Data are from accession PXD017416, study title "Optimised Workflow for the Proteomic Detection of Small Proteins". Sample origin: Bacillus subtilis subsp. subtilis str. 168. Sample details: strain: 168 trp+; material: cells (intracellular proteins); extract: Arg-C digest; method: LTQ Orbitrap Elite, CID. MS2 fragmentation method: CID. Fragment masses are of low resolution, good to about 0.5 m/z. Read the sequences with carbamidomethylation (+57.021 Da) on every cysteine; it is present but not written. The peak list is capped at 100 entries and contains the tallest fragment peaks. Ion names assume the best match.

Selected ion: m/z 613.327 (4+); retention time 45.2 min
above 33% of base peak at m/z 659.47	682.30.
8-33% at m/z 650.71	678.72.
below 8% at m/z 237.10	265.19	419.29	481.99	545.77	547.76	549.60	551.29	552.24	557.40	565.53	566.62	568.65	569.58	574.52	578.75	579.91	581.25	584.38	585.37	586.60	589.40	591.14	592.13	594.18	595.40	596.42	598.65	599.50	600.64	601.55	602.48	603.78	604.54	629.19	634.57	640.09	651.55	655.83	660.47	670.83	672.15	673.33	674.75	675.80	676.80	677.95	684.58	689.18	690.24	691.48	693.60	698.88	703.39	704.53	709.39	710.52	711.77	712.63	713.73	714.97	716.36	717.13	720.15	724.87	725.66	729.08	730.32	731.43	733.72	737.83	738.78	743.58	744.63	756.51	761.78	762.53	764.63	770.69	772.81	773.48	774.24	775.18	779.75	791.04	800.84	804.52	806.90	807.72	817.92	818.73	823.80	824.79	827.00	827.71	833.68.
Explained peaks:
682.30: y20^3
659.47: b15^2
650.71: b15-H2O^2 or b15-NH3^2
804.52: b9
Best match: GLHVAVVGATGAVGQQMLKTLEDR
Reliability: probable, 95%
Modifications: none; Formula: C105H180N32O33S; Calculated monoisotopic mass: 2449.3111 Da; Matched intensity: 41%; Backbone bonds with an ion: 3 of 23; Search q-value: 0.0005; Protein match: Aspartate-semialdehyde dehydrogenase (asd, Q04797); Protein's organism: Bacillus subtilis; Precursor neutral mass: 2449.279 Da